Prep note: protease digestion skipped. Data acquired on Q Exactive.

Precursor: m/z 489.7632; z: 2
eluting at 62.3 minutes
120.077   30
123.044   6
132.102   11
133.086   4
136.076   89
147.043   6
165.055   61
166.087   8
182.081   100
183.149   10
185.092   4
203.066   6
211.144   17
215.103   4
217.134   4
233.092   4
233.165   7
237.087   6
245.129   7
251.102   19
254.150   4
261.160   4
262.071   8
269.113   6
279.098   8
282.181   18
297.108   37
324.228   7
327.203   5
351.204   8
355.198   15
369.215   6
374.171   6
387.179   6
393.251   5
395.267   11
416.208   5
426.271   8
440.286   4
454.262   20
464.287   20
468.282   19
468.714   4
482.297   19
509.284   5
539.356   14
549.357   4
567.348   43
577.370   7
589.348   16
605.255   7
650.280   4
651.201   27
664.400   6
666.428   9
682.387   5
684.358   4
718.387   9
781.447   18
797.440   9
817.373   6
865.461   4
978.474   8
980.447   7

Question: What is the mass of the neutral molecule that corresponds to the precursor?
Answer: 977.512 Da, where the mass equals 2 times (m/z − 1.00728).

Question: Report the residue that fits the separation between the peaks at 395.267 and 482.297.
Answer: The residue matching the gap of 87.030 is serine (S), residue mass 87.032.

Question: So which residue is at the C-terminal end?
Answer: Tyrosine [Y].

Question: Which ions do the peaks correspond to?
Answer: 136.076 (Y immonium); 182.081 (y1); 183.149 (a2); 211.144 (b2); 279.098 (y2-H2O); 282.181 (internal-PIA); 297.108 (y2); 324.228 (b3); 369.215 (internal-PIAS); 395.267 (b4); 464.287 (b5-H2O); 482.297 (b5); 577.370 (b6-H2O); 664.400 (b7-H2O); 797.440 (b8)

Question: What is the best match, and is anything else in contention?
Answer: LPIASISDY
Confidence: near certain, 99%

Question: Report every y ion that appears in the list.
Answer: y1 and y2.

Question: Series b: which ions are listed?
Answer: b2, b3, b4, b5 and b8.